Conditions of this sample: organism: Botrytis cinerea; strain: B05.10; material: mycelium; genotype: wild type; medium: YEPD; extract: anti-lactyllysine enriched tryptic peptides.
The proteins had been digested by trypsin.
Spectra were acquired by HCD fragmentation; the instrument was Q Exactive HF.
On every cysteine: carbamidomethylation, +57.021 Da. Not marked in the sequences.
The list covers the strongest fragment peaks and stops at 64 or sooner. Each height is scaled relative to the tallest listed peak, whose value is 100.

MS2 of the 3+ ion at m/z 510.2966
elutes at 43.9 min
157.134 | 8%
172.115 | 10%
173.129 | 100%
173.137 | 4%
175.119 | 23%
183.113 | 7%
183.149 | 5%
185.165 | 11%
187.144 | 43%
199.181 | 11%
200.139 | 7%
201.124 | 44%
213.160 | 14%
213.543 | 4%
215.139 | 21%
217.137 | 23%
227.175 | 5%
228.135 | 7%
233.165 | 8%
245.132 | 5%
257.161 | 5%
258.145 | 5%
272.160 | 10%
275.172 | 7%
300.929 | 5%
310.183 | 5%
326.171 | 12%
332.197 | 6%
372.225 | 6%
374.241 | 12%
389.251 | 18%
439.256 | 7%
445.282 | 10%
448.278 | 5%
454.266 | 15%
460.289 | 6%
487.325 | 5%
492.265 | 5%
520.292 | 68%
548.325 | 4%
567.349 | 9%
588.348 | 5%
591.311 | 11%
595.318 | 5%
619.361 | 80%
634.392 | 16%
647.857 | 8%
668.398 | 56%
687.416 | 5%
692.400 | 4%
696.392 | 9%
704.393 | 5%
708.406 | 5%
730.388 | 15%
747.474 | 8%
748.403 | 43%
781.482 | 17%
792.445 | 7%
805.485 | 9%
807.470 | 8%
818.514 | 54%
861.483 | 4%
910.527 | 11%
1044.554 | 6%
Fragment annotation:
m/z 175.119: y1 +R
m/z 389.251: y2 +K(hib)
m/z 520.292: y3 +M
m/z 619.361: y4 +V
m/z 310.183: y4++
m/z 748.403: y5 +E
m/z 861.483: y6 +I
m/z 215.139: b2 +TL
m/z 668.398: b6
m/z 781.482: b7 +I
m/z 910.527: b8 +E
m/z 372.225: y2-NH3
m/z 730.388: y5-H2O
m/z 187.144: a2
m/z 326.171: int PLD
m/z 439.256: int PLDI
m/z 454.266: int KPLD
Possible sequences:
- TLKPLDIEVMK(hib)R, probability 90%
Theoretical neutral mass: 1527.8694 Da; Precursor error: -1.0 ppm; Backbone bonds with an ion: 7 of 11; Observed mass: 1527.868 Da; Specificity: one end was not made by the enzyme; Stretches of unproven order: T1-L2, K3-D6